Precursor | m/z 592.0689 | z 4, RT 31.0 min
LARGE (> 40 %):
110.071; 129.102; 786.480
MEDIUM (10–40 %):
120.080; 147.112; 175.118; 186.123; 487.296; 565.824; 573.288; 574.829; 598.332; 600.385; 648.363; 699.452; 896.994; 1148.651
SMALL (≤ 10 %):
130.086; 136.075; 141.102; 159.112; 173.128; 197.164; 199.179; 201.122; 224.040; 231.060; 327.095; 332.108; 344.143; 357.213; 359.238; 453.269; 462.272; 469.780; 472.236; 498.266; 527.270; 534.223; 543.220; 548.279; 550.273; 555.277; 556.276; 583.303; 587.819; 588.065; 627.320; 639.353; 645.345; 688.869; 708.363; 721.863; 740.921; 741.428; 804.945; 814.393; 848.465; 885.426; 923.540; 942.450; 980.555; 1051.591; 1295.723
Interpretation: KLDDTPSGAGKFPAGHSVIQLAR (confident)
Molecular formula: C104H169N31O32; Explained intensity: 69%; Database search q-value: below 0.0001; Species: Homo sapiens; Neutral mass: 2364.246 Da; Stretches of unproven order: K1-D3, L21-A22
What each peak is: 175.118 y(1), 359.238 y(3), 487.296 y(4), 600.385 y(5), 699.452 y(6), 786.480 y(7), 923.540 y(8), 462.272 y(8)(2+), 980.555 y(9), 1051.591 y(10), 1148.651 y(11), 574.829 y(11)(2+), 1295.723 y(12), 648.363 y(12)(2+), 740.921 y(14)(2+), 804.945 y(16)(2+), 848.465 y(17)(2+), 896.994 y(18)(2+), 598.332 y(18)(3+), 357.213 b(3), 472.236 b(4), 573.288 b(5), 814.393 b(8), 885.426 b(9), 942.450 b(10), 721.863 b(15)(2+), 527.270 b(16)(3+), 556.276 b(17)(3+), 453.269 y(8)-H2O(2+), 565.824 y(11)-H2O(2+), 639.353 y(12)-H2O(2+), 555.277 b(5)-H2O, 587.819 precursor-NH3(4+), 186.123 internal-GK, 231.060 internal-DD, 332.108 internal-DDT, 344.143 internal-LDD, 498.266 internal-PSGAGK, 110.071 immonium H, 120.080 immonium F, 588.065 precursor-NH3(4+) M+1, 741.428 y(14)(2+) M+1

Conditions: The material is from Homo sapiens. RIPA lysis, anti-FLAG M2 bead immunoprecipitation, FASP trypsin digestion; nanoLC (C18, 60 min gradient) on Orbitrap Exploris 480 with FAIMS (-40/-60 V), DDA HCD, label-free. Sample details: strain: A549; material: cell lysate immunoprecipitate; genotype: FGFR3 overexpression; extract: anti-FLAG immunoprecipitation. The digestion used trypsin. Setup: Orbitrap Exploris 480, HCD.